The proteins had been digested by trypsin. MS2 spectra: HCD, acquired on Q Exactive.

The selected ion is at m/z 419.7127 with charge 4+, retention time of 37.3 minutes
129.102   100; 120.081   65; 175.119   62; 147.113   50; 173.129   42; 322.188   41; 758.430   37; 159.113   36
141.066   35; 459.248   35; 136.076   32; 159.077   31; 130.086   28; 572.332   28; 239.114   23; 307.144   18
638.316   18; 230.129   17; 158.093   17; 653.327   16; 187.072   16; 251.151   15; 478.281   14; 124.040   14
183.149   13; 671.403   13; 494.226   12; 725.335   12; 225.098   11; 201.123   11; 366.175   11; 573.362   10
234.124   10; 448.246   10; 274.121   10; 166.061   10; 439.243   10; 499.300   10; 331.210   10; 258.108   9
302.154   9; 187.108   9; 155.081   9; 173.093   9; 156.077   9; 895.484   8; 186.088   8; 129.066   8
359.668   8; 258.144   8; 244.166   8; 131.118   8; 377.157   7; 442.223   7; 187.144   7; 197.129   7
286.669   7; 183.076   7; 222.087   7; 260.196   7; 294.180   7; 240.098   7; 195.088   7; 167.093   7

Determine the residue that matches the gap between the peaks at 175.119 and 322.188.
The gap comes to 147.069. The residue that fits is phenylalanine (F), residue mass 147.068.

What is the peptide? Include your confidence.
GETHEQVHSVLHFR
Certainty: 0.99

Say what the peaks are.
{"120.081": "immonium F", "158.093": "y1-NH3", "159.077": "a2", "175.119": "y1", "187.072": "b2", "230.129": "y3^2", "286.669": "y4^2", "322.188": "y2", "439.243": "y7-H2O^2", "442.223": "y3-NH3", "448.246": "y7^2", "459.248": "y3", "572.332": "y4", "671.403": "y5", "758.430": "y6", "895.484": "y7"}

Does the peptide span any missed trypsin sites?
It has none.

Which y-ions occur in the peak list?
y1, y2, y3, y4, y5, y6 and y7.

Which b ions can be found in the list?
b2.